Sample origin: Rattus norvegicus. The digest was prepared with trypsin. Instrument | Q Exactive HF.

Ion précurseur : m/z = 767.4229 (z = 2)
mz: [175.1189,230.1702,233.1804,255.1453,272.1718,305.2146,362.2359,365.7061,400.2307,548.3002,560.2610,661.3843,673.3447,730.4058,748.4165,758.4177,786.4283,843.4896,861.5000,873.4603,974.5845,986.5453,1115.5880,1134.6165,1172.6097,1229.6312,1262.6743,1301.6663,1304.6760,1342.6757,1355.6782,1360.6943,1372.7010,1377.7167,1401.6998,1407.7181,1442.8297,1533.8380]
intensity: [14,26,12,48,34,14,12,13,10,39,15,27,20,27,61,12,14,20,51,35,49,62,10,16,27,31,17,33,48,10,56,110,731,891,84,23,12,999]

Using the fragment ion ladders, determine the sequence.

The precursor is at m/z 767.4229, its charge is 2+, and its neutral mass is 1532.831 Da.

From the C-terminus, the y series, with water plus one proton (19.018) as its origin:
y1 175.1189: +156.1011 = R
y2 272.1718: +97.0529 = P
y3 400.2307: +128.0589 = Q
y4 560.2610: +160.0303 = C(+57.02)
y5 673.3447: +113.0837 = L/I
y6 786.4283: +113.0836 = L/I
y7 873.4603: +87.0320 = S
y8 986.5453: +113.0850 = L/I
y9 1115.5880: +129.0427 = E
y10 1172.6097: +57.0217 = G
Spacing between the final y ion and MH+: 361.23 = G with the terminal +304.21

For the b series, read from the N-terminus and start from a proton (1.007):
b1 362.2359: +361.2286 = G with the terminal +304.21
b 548.3002: +186.0643 = a gap, perhaps W, or A + D, or E + G
b 661.3843: +113.0841 = L/I
b 748.4165: +87.0322 = S
b 861.5000: +113.0835 = L/I
b 974.5845: +113.0845 = L/I
b 1134.6165: +160.0320 = C(+57.02)
b 1262.6743: +128.0578 = Q
Mass difference, last b ion to MH+ minus H2O: 253.15 = a gap, perhaps P + R

For the matched peptide, [TMTpro]-GGEISILC[Carbamidomethyl]QPR, the calculated mass is 1532.831 Da. The mass differences alone cannot distinguish L from I.

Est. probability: 0.99
What each peak is: y1 175.12, y2-NH3 255.15, y2 272.17, intact tag 305.21, b1 362.24, y3 400.23, b3 548.30, y4 560.26, b4 661.38, y5 673.34, b5-H2O 730.41, b5 748.42, prec-H2O^2 758.42, y6 786.43, b6-H2O 843.49, b6 861.50, y7 873.46, b7 974.58, y8 986.55, y9 1115.59, b8 1134.62, y10 1172.61, b9 1262.67, prec 1533.84